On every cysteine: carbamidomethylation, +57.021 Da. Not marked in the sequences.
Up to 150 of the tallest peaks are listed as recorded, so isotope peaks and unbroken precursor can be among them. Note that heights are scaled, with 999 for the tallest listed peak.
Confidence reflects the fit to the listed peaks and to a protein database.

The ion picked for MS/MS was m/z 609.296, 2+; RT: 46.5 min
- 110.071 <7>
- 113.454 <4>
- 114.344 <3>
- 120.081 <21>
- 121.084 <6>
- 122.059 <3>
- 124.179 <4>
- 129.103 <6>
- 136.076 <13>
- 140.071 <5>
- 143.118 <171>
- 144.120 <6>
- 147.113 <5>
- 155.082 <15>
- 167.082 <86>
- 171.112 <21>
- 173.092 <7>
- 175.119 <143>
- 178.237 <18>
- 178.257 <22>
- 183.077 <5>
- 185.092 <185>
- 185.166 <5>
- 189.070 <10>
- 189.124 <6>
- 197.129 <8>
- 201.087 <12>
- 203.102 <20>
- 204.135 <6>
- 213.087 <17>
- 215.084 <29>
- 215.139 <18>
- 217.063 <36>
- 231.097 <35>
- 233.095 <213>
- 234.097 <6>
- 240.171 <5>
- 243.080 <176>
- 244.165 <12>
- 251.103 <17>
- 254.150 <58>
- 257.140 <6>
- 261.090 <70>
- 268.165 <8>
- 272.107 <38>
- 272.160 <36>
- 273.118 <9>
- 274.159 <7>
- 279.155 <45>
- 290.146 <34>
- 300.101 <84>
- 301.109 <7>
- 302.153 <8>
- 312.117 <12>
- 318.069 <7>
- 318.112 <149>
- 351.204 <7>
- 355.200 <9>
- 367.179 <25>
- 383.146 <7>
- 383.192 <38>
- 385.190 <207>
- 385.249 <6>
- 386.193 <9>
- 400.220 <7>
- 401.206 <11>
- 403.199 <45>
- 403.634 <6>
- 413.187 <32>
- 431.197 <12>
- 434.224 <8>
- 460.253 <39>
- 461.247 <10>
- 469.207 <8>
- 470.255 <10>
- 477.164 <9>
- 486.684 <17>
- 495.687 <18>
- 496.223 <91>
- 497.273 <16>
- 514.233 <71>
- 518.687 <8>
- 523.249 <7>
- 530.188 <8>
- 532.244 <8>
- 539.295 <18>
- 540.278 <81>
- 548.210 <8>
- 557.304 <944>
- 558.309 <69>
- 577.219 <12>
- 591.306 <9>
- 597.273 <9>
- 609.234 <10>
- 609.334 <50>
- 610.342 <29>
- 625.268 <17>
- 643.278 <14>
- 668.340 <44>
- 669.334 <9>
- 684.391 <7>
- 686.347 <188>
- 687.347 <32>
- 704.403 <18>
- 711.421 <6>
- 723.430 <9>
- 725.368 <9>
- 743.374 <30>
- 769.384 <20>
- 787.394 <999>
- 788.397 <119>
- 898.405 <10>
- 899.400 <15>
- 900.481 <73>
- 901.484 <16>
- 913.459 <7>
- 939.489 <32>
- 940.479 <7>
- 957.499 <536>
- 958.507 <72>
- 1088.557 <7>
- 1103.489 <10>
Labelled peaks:
y1 +R	175.119
y2 +D	290.146
y4 +GI	460.253
y5 +P	557.304
y5++	279.155
y6 +E	686.347
y7 +T	787.394
y8 +I	900.481
y9 +G	957.499
b2 +EM	261.090
b3 +G	318.112
b4 +I	431.197
b5 +T	532.244
y2-NH3	273.118
y5-H2O	539.295
y5-NH3	540.278
y6-H2O	668.340
y7-H2O	769.384
y9-H2O	939.489
y9-NH3	940.479
b2-H2O	243.080
b3-H2O	300.101
b4-H2O	413.187
b5-H2O	514.233
b6-H2O	643.278
a2	233.095
a4	403.199
int GI-CO	143.118
int PG	155.082
int GI	171.112
int MG	189.070
int IT-H2O	197.129
int TE-CO	203.102
int TE-H2O	213.087
int IT	215.139
int TE	231.097
int GIT-H2O	254.150
int PGI	268.165
int GIT	272.160
int MGI	302.153
int PGID	383.192
int GITE	401.206
int GI-CO 13C	144.120
a2 13C	234.097
y5 13C	558.309
y6 13C	687.347
y7 13C	788.397
y8 13C	901.484
y9 13C	958.507
Sequence: EMGITEPGIDR - 99%
Modified residues: none; Intensity explained: 78%; Bond coverage: 8 of 10; Source protein: Ribosome-binding ATPase YchF (ychF, Q2RFN0); Species: Moorella thermoacetica; Order not fixed by the main ion series: E1-M2, G8-I9

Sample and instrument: Source species: Moorella thermoacetica ATCC 39073. Recorded for this sample: strain: ATCC 39073. The sample was digested using trypsin. Mass spectrometer: Orbitrap Fusion Lumos. Fragmentation method: HCD.